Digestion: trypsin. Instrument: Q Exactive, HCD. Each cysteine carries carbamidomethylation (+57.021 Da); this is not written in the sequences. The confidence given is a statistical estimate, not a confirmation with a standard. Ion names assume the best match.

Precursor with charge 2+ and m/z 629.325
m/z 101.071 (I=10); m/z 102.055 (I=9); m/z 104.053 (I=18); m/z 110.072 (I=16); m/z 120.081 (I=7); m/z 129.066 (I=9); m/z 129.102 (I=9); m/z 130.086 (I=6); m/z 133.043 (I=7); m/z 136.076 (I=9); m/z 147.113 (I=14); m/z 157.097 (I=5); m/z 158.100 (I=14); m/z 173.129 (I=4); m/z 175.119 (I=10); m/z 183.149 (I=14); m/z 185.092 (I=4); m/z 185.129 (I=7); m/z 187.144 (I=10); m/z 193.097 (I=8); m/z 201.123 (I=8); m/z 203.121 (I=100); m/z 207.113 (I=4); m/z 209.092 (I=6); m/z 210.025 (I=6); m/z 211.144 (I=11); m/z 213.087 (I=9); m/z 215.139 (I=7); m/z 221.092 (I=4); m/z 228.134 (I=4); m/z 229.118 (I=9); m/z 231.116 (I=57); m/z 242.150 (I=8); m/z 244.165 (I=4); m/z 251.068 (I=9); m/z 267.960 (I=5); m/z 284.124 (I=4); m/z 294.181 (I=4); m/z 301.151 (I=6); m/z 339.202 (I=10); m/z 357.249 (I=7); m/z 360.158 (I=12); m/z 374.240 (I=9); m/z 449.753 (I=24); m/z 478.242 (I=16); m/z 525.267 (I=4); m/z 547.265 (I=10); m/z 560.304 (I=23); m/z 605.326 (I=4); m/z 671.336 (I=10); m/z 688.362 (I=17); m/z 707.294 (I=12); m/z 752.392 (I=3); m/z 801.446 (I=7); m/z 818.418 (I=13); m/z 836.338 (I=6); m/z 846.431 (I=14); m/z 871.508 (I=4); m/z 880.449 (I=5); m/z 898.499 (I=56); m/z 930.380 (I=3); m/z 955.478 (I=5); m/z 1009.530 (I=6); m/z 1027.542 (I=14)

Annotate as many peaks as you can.
ion	m/z
y1	147.11
y4	374.24
y6	560.30
y7	688.36
y8	801.45
y9	898.50
y9²⁺	449.75
y10	1027.54
b2	231.12
b3	360.16
y1-H2O	129.10
y1-NH3	130.09
y7-NH3	671.34
y10-H2O	1009.53
a2	203.12
int AG	129.07
int GV	157.10
int PI-CO	183.15
int VE-CO	201.12
int PI	211.14
int AGV	228.13
int VE	229.12
int IQ	242.15
int PIQ	339.20
int PIQGE	525.27
Q immonium	101.07
E immonium	102.06
M immonium	104.05

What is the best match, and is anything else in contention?
#1 MVEPIQGEAGVK, 0.90

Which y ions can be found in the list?
y1, y4, y6, y7, y8, y9 and y10.

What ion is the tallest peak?
That peak, m/z 203.121, is a2: the first 2 residues (MV), charge 1+, minus CO.

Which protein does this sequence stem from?
Ornithine aminotransferase (PLOB_00032001, A0ABN8NYW0), residues 218 to 229.